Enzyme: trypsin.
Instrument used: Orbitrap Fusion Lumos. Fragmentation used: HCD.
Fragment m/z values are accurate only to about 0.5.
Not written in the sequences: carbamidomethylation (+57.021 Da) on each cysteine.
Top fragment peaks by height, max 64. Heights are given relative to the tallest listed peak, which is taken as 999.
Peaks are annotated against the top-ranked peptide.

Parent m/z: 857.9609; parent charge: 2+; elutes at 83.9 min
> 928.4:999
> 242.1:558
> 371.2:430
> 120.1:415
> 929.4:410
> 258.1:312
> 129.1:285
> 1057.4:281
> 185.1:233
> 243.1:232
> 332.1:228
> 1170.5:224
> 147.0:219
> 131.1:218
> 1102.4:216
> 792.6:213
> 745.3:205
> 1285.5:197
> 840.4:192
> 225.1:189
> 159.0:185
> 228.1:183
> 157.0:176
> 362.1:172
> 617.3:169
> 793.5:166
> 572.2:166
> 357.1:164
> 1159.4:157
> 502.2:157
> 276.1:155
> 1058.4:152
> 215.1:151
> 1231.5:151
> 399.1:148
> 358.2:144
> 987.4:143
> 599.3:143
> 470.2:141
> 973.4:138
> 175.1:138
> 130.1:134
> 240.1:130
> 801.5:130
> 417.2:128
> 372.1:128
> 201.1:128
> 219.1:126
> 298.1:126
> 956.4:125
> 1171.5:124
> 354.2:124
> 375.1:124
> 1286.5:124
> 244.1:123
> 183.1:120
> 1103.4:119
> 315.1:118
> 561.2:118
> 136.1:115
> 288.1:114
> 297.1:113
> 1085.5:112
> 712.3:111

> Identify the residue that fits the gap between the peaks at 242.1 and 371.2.
The gap is 129.1, which matches glutamate (E), residue mass 129.0.

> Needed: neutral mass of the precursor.
Computed: 1713.907 Da. Method: (m/z − 1.00728) × 2.

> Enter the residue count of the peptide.
14 residues in total.

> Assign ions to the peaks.
y1: 147.0
y2: 276.1
y4: 502.2
y5: 617.3
y6: 745.3
y8: 987.4
y9: 1102.4
y10: 1231.5
y13^2: 801.5
b2: 242.1
b3: 371.2
y1-H2O: 129.1
y2-H2O: 258.1
y5-H2O: 599.3
y9-NH3: 1085.5
b2-NH3: 225.1
b3-NH3: 354.2
y7-H2O or b7-NH3: 840.4
b3 iso1: 372.1
y9 iso1: 1103.4

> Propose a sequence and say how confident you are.
- IQELEDEIKDLLEK (confidence 99%)